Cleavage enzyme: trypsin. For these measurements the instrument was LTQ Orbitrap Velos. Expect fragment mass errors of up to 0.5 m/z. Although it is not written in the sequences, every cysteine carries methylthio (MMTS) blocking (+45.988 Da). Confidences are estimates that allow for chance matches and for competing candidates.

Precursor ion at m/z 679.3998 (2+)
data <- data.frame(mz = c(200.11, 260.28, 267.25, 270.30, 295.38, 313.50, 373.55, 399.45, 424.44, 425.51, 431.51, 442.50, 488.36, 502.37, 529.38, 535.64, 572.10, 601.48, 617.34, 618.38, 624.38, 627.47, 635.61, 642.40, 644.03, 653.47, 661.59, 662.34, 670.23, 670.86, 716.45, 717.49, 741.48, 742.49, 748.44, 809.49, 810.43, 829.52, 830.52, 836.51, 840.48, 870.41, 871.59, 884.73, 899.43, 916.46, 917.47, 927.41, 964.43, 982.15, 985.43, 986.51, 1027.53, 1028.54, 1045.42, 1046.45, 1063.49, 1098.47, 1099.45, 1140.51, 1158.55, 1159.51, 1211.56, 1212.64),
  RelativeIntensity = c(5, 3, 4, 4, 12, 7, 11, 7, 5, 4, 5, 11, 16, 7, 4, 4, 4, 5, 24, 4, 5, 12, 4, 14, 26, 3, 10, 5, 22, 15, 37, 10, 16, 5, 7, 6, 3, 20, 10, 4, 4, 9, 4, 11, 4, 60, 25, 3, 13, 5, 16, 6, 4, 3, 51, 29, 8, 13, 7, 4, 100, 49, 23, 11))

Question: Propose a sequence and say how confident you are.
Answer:
1. AKLESLVEDLIK, 99%

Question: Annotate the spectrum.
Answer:
* 260.28 = y(2)
* 373.55 = y(3)
* 488.36 = y(4)
* 617.34 = y(5)
* 716.45 = y(6)
* 829.52 = y(7)
* 916.46 = y(8)
* 1045.42 = y(9)
* 1158.55 = y(10)
* 644.03 = y(11)^2+
* 200.11 = b(2)
* 442.50 = b(4)
* 529.38 = b(5)
* 642.40 = b(6)
* 741.48 = b(7)
* 870.41 = b(8)
* 985.43 = b(9)
* 1098.47 = b(10)
* 1211.56 = b(11)
* 899.43 = y(8)-NH3
* 1027.53 = y(9)-H2O
* 1140.51 = y(10)-H2O
* 295.38 = b(3)-H2O
* 424.44 = b(4)-H2O
* 624.38 = b(6)-H2O
* 670.23 = p-H2O^2+
* 618.38 = y(5) iso1
* 717.49 = y(6) iso1
* 742.49 = b(7) iso1
* 830.52 = y(7) iso1
* 871.59 = b(8) iso1
* 917.47 = y(8) iso1
* 986.51 = b(9) iso1
* 1046.45 = y(9) iso1
* 1099.45 = b(10) iso1
* 1159.51 = y(10) iso1
* 1212.64 = b(11) iso1

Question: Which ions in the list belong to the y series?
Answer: y2, y3, y4, y5, y6, y7, y8, y9, y10 and y11.

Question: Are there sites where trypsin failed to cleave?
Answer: 1 missed, following K2.

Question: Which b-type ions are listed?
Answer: b2, b4, b5, b6, b7, b8, b9, b10 and b11.